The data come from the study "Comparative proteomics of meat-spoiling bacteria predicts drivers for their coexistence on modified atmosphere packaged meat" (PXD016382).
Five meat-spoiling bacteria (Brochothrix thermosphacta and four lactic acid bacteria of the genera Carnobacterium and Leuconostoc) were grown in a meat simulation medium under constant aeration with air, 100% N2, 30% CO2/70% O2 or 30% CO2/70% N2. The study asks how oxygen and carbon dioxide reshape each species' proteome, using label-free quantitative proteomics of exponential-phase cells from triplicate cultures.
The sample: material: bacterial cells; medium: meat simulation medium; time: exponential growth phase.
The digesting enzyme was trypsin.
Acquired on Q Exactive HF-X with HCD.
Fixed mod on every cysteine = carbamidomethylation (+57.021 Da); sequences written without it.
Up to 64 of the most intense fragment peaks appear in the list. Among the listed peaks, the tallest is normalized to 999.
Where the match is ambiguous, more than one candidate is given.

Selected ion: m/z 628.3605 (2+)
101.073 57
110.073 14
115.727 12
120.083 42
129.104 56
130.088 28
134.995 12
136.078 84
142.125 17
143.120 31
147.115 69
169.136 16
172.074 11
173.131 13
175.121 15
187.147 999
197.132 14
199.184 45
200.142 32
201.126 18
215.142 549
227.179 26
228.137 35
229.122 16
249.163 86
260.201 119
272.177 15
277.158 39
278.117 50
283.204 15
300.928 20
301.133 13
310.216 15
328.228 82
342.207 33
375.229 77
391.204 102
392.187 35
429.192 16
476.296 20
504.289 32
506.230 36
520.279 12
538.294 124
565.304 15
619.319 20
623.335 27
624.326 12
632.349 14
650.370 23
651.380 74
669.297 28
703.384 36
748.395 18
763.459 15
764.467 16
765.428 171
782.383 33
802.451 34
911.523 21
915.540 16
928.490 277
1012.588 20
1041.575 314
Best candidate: TLLYNIYDLK
Posterior probability: 99%
Also possible: none
Modifications: none | Formula: C60H94N12O17 | Calculated monoisotopic mass: 1254.6860 Da | Error: +16.3 ppm | Explained intensity: 84% | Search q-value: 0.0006 | Protein: Glycerol kinase (glpK, A0A1D2L3N7) | Protein's organism: Brochothrix thermosphacta | Measured neutral mass: 1254.706 Da
Fragment ions: 187.15 (a2) | 215.14 (b2) | 1041.58 (y8) | 928.49 (y7) | 765.43 (y6) | 538.29 (y4) | 260.20 (y2) | 391.20 (internal-LYN) | 249.16 (internal-LY-CO) | 136.08 (Y immonium) | 328.23 (b3) | 375.23 (y3) | 651.38 (y5) | 147.12 (y1) | 129.10 (y1-H2O) | 278.12 (internal-YN) | 199.18 (internal-LL-CO) | 277.16 (internal-LY) | 506.23 (internal-NIYD) | 392.19 (internal-IYD) | 228.14 (internal-NI) | 504.29 (internal-LLYN) | 200.14 (internal-NI-CO) | 130.09 (y1-NH3) | 227.18 (internal-LL) | 201.13 (internal-DL-CO) | 748.40 (y6-NH3) | 229.12 (internal-DL) | 310.22 (b3-H2O) | 197.13 (b2-H2O) | 520.28 (y4-H2O)